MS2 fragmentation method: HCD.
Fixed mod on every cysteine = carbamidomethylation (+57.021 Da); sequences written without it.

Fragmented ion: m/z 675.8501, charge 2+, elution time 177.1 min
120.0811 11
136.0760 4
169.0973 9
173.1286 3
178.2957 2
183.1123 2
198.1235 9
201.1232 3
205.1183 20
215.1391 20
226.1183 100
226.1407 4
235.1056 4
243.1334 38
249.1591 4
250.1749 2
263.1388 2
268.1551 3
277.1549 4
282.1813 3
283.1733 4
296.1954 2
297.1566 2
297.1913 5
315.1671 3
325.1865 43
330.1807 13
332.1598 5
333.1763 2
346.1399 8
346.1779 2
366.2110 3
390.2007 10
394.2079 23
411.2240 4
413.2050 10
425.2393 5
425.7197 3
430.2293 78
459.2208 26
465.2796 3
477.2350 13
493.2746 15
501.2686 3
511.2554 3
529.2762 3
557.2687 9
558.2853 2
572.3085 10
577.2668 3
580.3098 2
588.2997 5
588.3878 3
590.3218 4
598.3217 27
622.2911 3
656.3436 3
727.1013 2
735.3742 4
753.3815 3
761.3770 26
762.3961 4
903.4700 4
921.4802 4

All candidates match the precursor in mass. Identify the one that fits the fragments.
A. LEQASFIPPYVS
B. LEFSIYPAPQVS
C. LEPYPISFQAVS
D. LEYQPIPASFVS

Select B (LEFSIYPAPQVS). Counting the matched b and y ions gives 2 for A, 12 for B, 2 for C and 2 for D.

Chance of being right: 0.99
Marked peaks: 226.1183 int(PQ) | 430.2293 y4 | 325.1865 int(PQV) | 243.1334 b2 | 598.3217 y6 | 459.2208 b4-H2O | 761.3770 y7 | 394.2079 int(PAPQ) | 215.1391 a2 | 205.1183 y2 | 493.2746 int(PAPQV) | 477.2350 b4 | 120.0811 imm F | 413.2050 y4-NH3 | 390.2007 b3 | 572.3085 b5-H2O | 169.0973 int(PA) | 198.1235 int(PQ-CO) | 332.1598 int(YPA) | 249.1591 int(IY-CO) | 136.0760 imm Y | 277.1549 int(IY) | 921.4802 b8 | 590.3218 b5 | 735.3742 b6-H2O | 235.1056 int(FS) | 903.4700 b8-H2O | 501.2686 y5 | 511.2554 int(FSIY) | 753.3815 b6 | 173.1286 int(SI-CO) | 315.1671 y3-H2O | 201.1232 int(SI) | 183.1123 int(SI-H2O) | 333.1763 y3 | 580.3098 y6-H2O | 297.1566 int(APQ)